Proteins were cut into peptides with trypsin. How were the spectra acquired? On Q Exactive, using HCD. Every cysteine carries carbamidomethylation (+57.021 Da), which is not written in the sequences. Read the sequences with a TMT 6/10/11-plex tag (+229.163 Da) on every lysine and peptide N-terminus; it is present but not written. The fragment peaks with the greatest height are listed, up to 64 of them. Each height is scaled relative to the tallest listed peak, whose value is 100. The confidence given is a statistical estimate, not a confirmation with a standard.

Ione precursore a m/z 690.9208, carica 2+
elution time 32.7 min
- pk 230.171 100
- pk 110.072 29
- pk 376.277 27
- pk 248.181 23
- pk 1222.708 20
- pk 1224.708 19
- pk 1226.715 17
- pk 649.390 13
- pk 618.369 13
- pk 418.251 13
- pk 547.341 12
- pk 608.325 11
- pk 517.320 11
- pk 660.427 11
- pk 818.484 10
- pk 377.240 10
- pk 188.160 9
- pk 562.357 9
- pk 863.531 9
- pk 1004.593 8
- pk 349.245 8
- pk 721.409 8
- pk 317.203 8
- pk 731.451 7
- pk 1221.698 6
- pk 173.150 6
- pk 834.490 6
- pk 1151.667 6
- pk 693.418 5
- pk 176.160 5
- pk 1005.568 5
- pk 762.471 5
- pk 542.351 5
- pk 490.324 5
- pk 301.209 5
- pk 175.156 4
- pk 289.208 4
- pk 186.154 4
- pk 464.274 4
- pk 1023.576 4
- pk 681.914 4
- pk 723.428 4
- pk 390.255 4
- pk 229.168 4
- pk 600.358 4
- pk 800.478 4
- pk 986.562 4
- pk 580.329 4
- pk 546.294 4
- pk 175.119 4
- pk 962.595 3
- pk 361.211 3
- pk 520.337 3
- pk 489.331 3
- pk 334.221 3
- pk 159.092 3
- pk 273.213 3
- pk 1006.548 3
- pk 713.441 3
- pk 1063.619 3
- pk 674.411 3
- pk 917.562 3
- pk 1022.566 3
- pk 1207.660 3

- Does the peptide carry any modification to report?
  No, nothing to report.

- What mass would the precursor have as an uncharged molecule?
  Neutral mass: 1379.827 Da; formula: (m/z − 1.00728) × 2.

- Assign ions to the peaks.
  y1 +K at 376.277; y2 +N at 490.324; y3 +G at 547.341; y4 +I at 660.427; y7 +GSL at 917.562; y8 +S at 1004.593; b1 +F at 377.240; b2 +S at 464.274; b4 +GS at 608.325; b5 +L at 721.409; b6 +I at 834.490; b8 +GN at 1005.568; a1 at 349.245; a4 at 580.329; a5 at 693.418; precursor-H2O²⁺ at 681.914; tag ion at 230.171

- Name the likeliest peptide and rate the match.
  FSGSLIGNK
Posterior probability: 85%
Close rivals: FSGSILGNK [10%]
Mass alone cannot separate the I and L versions.
Further peaks fit a co-eluting peptide: STVTLSWK [z=2] - b2 at 418.251; b3 at 517.320; y2 at 562.357; b4 at 618.369; y3 at 649.390; b5 at 731.451; y4 at 762.471; b6 at 818.484; y6 at 962.595